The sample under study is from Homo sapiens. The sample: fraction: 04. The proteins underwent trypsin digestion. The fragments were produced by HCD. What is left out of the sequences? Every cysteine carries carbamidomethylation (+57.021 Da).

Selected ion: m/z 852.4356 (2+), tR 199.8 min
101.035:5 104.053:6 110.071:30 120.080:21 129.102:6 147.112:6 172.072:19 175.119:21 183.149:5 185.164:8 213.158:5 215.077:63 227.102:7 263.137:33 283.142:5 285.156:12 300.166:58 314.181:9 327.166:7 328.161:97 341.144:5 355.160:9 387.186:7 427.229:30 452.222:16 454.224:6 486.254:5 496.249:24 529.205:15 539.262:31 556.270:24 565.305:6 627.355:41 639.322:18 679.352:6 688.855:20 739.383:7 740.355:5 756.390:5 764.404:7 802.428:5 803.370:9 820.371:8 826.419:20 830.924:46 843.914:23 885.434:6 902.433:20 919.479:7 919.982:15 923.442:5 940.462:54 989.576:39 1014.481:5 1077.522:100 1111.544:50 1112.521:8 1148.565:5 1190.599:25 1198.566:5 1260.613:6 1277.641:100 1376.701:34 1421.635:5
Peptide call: [+43.0058]-GNLVSIHNFNINYR (99%)
Modifications: carbamylation on the N-terminus
Molecular formula: C75H114N24O22
Calculated mass: 1702.8540 Da
Mass error: +1.6 ppm
Source protein: Bone marrow proteoglycan (PRG2, P13727)
Residues: 131-144
Species: Homo sapiens
Precursor neutral mass: 1702.857 Da
Order not fixed by the main ion series: N12-Y13
Labelled peaks: y8 at 1077.522, y10 at 1277.641, b3 at 328.161, b2 at 215.077, a3 at 300.166, y7 at 940.462, y11 at 1376.701, y8^2 at 539.262, b4 at 427.229, immonium H at 110.071, y9 at 1190.599, b5-H2O at 496.249, p-NH3^2 at 843.914, y1 at 175.119, immonium F at 120.080, y6 at 826.419, y11^2 at 688.855, y10^2 at 639.322, y3 at 452.222, int. LV-CO at 185.164, b7 at 764.404, y4 at 565.305, y10-NH3 at 1260.613, y5 at 679.352, y7-NH3 at 923.442, int. LV at 213.158, b1 at 101.035